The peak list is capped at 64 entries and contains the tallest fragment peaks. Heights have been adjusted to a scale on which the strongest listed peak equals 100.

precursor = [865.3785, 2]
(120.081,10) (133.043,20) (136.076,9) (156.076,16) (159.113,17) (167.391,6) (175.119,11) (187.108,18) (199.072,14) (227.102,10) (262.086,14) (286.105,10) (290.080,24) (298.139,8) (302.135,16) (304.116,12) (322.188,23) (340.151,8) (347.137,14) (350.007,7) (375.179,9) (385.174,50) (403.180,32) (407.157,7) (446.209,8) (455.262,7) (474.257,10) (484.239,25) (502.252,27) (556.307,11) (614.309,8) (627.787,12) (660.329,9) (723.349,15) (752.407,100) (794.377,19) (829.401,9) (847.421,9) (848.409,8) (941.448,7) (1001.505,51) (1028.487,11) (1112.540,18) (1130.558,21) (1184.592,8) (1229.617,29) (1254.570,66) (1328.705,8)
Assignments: 1254.570 y11, 322.188 y2, 133.043 immonium C(cam), 794.377 y7, 187.108 b2, 159.113 a2, 723.349 y6, 347.137 b3, 627.787 y11^2, 175.119 y1, 1028.487 y9, 120.081 immonium F, 941.448 y8
Peptide: SVC[Carbamidomethyl]EPESFANATDFR
Conf.: high
Close rivals: none
Modifications: carbamidomethylation on C3; Chemical formula: C73H108N20O27S; Mass error: +0.6 ppm; Explained intensity: 28%; Bonds covered: 9 of 14; Specificity: one end was not made by the enzyme; Order taken from the database: S1-V2, P5-E6, N10-D13

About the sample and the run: Conditions of this sample: organism: Turritopsis sp; material: cyst; treatment: mechanical injury. Peptides were generated by digestion with trypsin. Fragmentation: HCD; instrument: LTQ Orbitrap.